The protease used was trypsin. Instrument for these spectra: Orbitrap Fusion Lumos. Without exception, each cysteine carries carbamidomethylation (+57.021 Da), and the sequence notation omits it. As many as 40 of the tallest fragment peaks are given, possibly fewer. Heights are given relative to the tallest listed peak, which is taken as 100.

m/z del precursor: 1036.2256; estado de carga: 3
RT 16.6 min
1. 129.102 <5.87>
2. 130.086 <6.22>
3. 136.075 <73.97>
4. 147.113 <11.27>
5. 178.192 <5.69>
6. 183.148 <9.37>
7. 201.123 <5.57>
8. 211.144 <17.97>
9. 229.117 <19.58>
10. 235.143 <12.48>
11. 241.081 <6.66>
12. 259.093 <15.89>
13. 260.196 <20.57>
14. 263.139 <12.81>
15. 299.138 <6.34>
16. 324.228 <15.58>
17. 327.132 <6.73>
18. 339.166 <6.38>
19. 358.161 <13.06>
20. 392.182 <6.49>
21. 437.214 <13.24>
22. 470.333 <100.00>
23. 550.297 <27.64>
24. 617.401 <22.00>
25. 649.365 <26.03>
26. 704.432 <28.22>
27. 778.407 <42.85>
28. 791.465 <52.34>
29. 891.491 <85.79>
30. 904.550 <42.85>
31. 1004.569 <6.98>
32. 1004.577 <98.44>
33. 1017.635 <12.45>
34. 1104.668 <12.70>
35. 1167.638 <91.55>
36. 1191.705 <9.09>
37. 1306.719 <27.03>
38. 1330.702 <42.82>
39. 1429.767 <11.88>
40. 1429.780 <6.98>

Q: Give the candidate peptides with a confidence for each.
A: ADIHLVELLYYVEELDSSLISSFPLLK
Reliability: firm

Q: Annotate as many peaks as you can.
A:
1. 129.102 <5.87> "y1-H2O"
2. 130.086 <6.22> "y1-NH3"
3. 136.075 <73.97> "imm(Y)"
4. 147.113 <11.27> "y1"
5. 178.192 <5.69> "unassigned"
6. 183.148 <9.37> "int. PL-CO"
7. 201.123 <5.57> "int. SL"
8. 211.144 <17.97> "int. PL"
9. 229.117 <19.58> "int. DI"
10. 235.143 <12.48> "int. YV-CO"
11. 241.081 <6.66> "int. EE-H2O"
12. 259.093 <15.89> "int. EE"
13. 260.196 <20.57> "y2"
14. 263.139 <12.81> "int. YV"
15. 299.138 <6.34> "int. YY-CO"
16. 324.228 <15.58> "int. PLL"
17. 327.132 <6.73> "int. YY"
18. 339.166 <6.38> "unassigned"
19. 358.161 <13.06> "int. VEE"
20. 392.182 <6.49> "int. YVE"
21. 437.214 <13.24> "b4"
22. 470.333 <100.00> "y4"
23. 550.297 <27.64> "b5"
24. 617.401 <22.00> "y5"
25. 649.365 <26.03> "b6"
26. 704.432 <28.22> "y6"
27. 778.407 <42.85> "b7"
28. 791.465 <52.34> "y7"
29. 891.491 <85.79> "b8"
30. 904.550 <42.85> "y8"
31. 1004.569 <6.98> "unassigned"
32. 1004.577 <98.44> "b9"
33. 1017.635 <12.45> "y9"
34. 1104.668 <12.70> "y10"
35. 1167.638 <91.55> "b10"
36. 1191.705 <9.09> "y11"
37. 1306.719 <27.03> "y12"
38. 1330.702 <42.82> "b11"
39. 1429.767 <11.88> "b12"
40. 1429.780 <6.98> "unassigned"